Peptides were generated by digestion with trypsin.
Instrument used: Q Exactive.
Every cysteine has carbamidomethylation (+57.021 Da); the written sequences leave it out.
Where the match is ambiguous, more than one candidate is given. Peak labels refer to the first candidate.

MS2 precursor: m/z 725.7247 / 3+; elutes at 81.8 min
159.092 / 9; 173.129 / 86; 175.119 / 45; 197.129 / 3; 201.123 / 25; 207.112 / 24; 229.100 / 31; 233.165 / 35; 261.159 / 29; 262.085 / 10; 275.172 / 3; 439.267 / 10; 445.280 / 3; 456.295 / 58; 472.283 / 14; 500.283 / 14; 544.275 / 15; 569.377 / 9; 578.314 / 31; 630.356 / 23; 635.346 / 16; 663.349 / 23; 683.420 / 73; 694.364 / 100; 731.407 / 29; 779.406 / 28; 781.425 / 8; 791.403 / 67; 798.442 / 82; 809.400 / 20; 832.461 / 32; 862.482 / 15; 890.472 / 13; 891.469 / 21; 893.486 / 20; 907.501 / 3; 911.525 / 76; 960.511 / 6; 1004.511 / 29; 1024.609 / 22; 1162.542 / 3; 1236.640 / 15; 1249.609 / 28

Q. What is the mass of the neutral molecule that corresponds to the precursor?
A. First m/z − 1.00728, then × 3: 2174.152 Da.

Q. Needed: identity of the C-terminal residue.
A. R = arginine.

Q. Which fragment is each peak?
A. 798.442 y7; 911.525 y8; 683.420 y6; 791.403 b6; 456.295 y4; 175.119 y1; 1004.511 b8; 663.349 b5; 1024.609 y9; 635.346 a5; 862.482 a7; 500.283 b4; 890.472 b7; 262.085 int NM(+15.99); 439.267 y4-NH3; 569.377 y5; 781.425 y7-NH3

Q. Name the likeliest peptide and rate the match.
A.
1) TRELYQVNM(+15.99)ILDNLPALR, probability 99%

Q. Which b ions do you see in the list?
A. b4, b5, b6, b7 and b8.

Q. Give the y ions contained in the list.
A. y1, y4, y5, y6, y7, y8 and y9.

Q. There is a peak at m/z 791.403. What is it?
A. The ion at m/z 791.403 is b6, corresponding to the first 6 residues (TRELYQ), charge 1+.

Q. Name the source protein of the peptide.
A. Transmembrane 9 superfamily member 12 (TMN12, F4JRE0), residues 118 to 135; the same sequence is also encoded elsewhere (other genes: 3).